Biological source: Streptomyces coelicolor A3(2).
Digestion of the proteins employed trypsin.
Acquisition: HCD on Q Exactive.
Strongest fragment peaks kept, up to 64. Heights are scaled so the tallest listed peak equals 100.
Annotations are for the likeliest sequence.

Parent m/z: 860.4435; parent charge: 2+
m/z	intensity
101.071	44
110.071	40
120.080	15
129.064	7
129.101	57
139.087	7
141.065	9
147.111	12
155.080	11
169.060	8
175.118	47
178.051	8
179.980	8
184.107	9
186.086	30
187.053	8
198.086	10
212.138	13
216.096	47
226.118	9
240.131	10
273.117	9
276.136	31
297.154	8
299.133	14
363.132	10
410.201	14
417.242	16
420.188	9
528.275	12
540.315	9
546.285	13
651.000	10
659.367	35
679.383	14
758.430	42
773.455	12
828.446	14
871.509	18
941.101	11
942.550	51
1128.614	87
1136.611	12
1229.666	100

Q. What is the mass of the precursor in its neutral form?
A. It is 1718.872 Da, since (m/z − 1.00728) × 2 gives that value.

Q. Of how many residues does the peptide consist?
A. Its length is 15 residues.

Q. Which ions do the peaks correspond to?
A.
y1 +R	175.118
y3 +LE	417.242
y4 +E	546.285
y5 +I	659.367
y6 +V	758.430
y7 +L	871.509
y8 +A	942.550
y10 +GE	1128.614
y11 +T	1229.666
y12 2+ +K	679.383
b2 +TN	216.096
b3 +M[Oxidation]	363.132
y4-H2O	528.275
b2-H2O	198.086
b3-CH4SO	299.133
precursor-CH4SO 2+	828.446
internal M[Oxidation]K	276.136

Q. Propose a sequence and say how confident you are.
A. TNM[Oxidation]KTGEALVIELER
Probability correct: 0.99

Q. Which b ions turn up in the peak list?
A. b2 and b3.

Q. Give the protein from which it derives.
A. Small ribosomal subunit protein uS4 (rpsD, Q9KXP5), residues 78 to 92.

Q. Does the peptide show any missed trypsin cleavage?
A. No cut occurred after K4, so the count is 1.

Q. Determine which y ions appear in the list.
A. y1, y3, y4, y5, y6, y7, y8, y10, y11 and y12.